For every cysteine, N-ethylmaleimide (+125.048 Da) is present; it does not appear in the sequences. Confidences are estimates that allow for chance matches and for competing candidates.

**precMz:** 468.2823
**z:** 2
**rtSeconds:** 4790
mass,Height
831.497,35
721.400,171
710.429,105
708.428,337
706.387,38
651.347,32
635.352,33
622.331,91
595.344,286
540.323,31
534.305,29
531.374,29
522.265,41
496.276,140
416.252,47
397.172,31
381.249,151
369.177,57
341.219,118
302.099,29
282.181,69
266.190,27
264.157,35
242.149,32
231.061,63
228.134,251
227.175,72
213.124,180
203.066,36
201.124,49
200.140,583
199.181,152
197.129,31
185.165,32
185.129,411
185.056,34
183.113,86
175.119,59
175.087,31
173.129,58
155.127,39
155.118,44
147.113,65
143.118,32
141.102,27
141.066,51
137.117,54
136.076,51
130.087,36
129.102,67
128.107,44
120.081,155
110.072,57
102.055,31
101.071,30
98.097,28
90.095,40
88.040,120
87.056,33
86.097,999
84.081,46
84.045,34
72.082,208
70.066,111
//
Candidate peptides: {"NLLVDVPR(+10.01)": 0.99}
PTMs: a heavy SILAC label on R8
Molecular formula: C35[13C]6H72N8[15N]4O12
Backbone bonds with an ion: 6 of 7
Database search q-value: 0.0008
Protein match: IP14421p (pfk, Q3KN35)
Protein's organism: Drosophila melanogaster
Order taken from the database: N1-L2
Ion assignments: y1 185.129, y2 282.181, y3 381.249, y4 496.276, y5 595.344, y6 708.428, b2 228.134, b3 341.219, a1 87.056, a2 200.140, internal-VP 197.129, internal-LL-CO 199.181, internal-LL 227.175, imm(P) 70.066, imm(V) 72.082, imm(L/I) 86.097, imm(D) 88.040

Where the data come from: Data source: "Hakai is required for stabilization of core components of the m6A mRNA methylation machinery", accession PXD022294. Derived from Drosophila melanogaster. Sample conditions: strain: S2R+; material: cells; silac mix: Hakai knockdown (heavy) vs lacZ control knockdown (light), forward. The digest was prepared with trypsin. The instrument in this experiment was Q Exactive Plus; ions were fragmented by HCD.